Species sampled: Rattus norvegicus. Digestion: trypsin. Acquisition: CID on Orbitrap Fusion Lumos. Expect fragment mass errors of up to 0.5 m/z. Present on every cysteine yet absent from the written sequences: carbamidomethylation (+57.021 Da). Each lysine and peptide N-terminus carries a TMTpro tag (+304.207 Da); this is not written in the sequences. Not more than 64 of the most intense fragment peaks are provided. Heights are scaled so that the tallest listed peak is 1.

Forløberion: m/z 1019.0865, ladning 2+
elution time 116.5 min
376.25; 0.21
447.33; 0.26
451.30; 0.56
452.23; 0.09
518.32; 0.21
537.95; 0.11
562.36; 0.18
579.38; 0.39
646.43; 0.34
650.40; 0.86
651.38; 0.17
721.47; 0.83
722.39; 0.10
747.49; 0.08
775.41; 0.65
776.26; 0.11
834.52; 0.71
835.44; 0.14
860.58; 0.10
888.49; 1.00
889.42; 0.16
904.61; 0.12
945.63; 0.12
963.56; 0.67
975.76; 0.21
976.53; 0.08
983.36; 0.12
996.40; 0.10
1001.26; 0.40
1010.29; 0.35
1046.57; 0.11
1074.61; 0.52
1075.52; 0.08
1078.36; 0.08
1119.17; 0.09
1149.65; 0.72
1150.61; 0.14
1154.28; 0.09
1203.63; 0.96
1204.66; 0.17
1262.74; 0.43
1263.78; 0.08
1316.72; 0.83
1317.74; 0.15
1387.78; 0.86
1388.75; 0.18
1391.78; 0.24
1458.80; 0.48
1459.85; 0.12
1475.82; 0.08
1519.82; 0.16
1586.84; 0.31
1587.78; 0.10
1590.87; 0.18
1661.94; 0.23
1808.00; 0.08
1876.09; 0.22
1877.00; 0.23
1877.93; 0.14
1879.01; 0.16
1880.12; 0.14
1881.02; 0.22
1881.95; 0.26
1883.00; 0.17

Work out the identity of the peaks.
376.25 = b1 | 447.33 = b2 | 451.30 = y1 | 452.23 = y1 isotope | 518.32 = b3 | 562.36 = y2-NH3 | 579.38 = y2 | 646.43 = b4 | 650.40 = y3 | 651.38 = y3 isotope | 721.47 = y4 | 722.39 = y4 isotope | 747.49 = a5 | 775.41 = b5 | 776.26 = b5 isotope | 834.52 = y5 | 835.44 = y5 isotope | 888.49 = b6 | 889.42 = b6 isotope | 945.63 = y6-H2O | 963.56 = y6 | 1010.29 = precursor-H2O²⁺ | 1046.57 = a7 | 1074.61 = b7 | 1075.52 = b7 isotope | 1149.65 = y7 | 1150.61 = y7 isotope | 1203.63 = b8 | 1204.66 = b8 isotope | 1262.74 = y8 | 1263.78 = y8 isotope | 1316.72 = b9 | 1317.74 = b9 isotope | 1387.78 = b10 | 1388.75 = b10 isotope | 1391.78 = y9 | 1458.80 = b11 | 1459.85 = b11 isotope | 1519.82 = y10 | 1586.84 = b12 | 1587.78 = b12 isotope | 1590.87 = y11 | 1661.94 = y12

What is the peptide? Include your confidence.
AAAQELWELAAQK (very strong, 99%)

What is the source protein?
Biliverdin reductase A (Blvra, P46844), residues 104 to 116.

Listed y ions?
y1, y2, y3, y4, y5, y6, y7, y8, y9, y10, y11 and y12.

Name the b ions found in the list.
b1, b2, b3, b4, b5, b6, b7, b8, b9, b10, b11 and b12.

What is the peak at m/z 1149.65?
The ion at m/z 1149.65 is y7, corresponding to the last 7 residues (WELAAQK), charge 1+.